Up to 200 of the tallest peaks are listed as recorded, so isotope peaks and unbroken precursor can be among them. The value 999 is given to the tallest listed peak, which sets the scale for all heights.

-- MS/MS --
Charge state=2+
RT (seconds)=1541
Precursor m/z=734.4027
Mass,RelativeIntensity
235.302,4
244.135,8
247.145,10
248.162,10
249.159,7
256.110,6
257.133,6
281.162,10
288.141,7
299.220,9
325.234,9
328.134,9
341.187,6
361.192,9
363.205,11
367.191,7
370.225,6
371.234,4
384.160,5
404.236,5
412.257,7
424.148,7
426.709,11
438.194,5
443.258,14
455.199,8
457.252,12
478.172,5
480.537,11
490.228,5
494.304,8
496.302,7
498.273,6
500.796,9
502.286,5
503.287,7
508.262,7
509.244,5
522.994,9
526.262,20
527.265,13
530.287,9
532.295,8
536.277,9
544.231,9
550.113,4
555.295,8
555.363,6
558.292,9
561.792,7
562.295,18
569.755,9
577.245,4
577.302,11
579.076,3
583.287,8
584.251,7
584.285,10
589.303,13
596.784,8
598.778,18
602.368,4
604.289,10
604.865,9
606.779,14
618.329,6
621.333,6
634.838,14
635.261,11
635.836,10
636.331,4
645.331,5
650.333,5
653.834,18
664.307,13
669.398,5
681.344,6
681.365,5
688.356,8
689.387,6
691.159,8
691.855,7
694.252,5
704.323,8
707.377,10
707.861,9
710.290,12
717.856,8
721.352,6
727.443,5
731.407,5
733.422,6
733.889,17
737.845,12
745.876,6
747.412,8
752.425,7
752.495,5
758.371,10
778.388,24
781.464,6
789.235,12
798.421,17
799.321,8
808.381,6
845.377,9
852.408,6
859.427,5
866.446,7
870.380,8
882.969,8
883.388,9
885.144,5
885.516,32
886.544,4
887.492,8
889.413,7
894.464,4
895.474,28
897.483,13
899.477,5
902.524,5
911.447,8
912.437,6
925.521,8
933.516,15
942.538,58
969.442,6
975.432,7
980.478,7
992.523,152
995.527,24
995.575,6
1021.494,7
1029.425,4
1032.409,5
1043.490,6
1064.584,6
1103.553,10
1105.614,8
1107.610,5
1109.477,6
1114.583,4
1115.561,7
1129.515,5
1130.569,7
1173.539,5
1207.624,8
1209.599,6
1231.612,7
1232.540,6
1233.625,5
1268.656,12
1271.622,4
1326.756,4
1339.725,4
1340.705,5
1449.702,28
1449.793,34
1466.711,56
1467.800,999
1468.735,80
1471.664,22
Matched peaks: y5 503.287 | y6 602.368 | y7 689.387 | y9 885.516 | y9^2 443.258 | y10 942.538 | y11 1105.614 | y12 1268.656 | y12^2 634.838 | y13 1339.725 | b3 363.205 | b4 526.262 | b5 583.287 | b8 866.446 | b10 1064.584 | y10-NH3 925.521 | b4-H2O 508.262 | b4-NH3 509.244 | a4 498.273 | a5 555.295 | prec 1467.800 | b4 iso1 527.265
Likeliest peptide: KAYYGPVSVVGTAR
Probability correct: 90%
Other possibilities: nothing close
Calculated monoisotopic mass: 1466.7882 Da
Bonds covered: 9 of 13
Organism: Brucella abortus
Order not shown by the fragments: P6-V7, G11-R14

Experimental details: The analysed material came from Brucella abortus. Sample details: material: cell lysate; extract: Strep-tag affinity pull-down of MpcA (MagStrep XT beads). The protease used was trypsin. Source instrument: timsTOF Pro.